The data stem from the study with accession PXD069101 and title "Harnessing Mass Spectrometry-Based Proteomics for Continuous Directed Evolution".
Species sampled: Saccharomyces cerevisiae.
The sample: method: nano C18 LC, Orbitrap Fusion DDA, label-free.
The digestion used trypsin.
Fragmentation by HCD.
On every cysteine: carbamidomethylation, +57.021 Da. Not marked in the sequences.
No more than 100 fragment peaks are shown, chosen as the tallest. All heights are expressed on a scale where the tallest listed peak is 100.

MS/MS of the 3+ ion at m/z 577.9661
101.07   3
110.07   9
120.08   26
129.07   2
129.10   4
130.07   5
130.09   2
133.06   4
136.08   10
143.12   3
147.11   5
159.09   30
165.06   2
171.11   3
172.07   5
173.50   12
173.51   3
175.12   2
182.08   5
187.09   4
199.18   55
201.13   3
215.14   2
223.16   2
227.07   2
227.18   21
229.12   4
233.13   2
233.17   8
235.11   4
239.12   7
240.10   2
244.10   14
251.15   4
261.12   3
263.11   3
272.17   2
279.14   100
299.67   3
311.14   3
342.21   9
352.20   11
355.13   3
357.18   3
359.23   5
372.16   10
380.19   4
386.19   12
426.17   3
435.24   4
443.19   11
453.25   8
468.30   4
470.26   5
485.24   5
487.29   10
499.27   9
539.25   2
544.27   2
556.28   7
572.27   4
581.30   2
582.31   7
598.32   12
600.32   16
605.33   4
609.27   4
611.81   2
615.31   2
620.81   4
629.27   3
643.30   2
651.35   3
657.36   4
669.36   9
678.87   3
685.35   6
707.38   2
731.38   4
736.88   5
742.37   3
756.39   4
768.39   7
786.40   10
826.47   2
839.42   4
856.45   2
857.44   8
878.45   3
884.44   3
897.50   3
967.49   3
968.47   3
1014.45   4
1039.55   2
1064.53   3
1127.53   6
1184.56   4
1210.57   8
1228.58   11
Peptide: GNFGFGIDEHIDLGIK [0.75]
Observed mass: 1730.876 Da
Labelled peaks: imm H (110.07), imm F (120.08), y_1-H2O (129.10), y_1-NH3 (130.09), y_1 (147.11), b_2 (172.07), y_11^2 (605.33), y_12^2 (678.87), y_13^2 (707.38), y_9 (1039.55)